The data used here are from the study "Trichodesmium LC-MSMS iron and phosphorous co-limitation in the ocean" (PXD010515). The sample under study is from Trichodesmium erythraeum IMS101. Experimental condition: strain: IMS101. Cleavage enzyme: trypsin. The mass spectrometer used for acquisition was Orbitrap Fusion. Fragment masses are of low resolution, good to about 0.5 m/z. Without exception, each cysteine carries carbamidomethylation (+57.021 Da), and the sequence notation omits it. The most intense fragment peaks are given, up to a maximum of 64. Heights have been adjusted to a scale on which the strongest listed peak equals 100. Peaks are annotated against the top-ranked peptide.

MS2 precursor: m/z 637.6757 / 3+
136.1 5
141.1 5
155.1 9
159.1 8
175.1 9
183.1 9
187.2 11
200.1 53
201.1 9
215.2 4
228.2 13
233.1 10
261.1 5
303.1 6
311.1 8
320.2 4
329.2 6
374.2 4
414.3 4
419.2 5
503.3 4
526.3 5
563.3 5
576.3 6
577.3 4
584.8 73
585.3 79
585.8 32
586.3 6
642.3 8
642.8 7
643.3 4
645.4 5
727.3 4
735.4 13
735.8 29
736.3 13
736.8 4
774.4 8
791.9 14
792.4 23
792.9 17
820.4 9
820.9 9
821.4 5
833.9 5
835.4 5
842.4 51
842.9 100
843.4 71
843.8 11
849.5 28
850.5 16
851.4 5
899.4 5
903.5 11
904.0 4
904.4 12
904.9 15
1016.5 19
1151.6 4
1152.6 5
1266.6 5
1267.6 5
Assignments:
y1 +R 175.1
y4 +STY 526.3
y7 +PLL 849.5
y8^2 +R 503.3
y9^2 +Y 585.3
y10^2 +D 642.3
y11^2 +W 735.8
y12^2 +L 792.4
y13^2 +T 842.9
b2 +NI 228.2
b3 +T 329.2
y9-NH3 1151.6
b3-H2O 311.1
a2 200.1
a4 414.3
imm Y 136.1
imm W 159.1
y7+i 850.5
Best candidate: NITLWDYRPLLSTYR 0.99
Calculated mass: 1910.0050 Da
Mass error: +0.1 ppm
Matched intensity: 42%
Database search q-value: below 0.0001
Protein's organism: Trichodesmium erythraeum
Stretches of unproven order: N1-I2, P9-L11, S12-Y14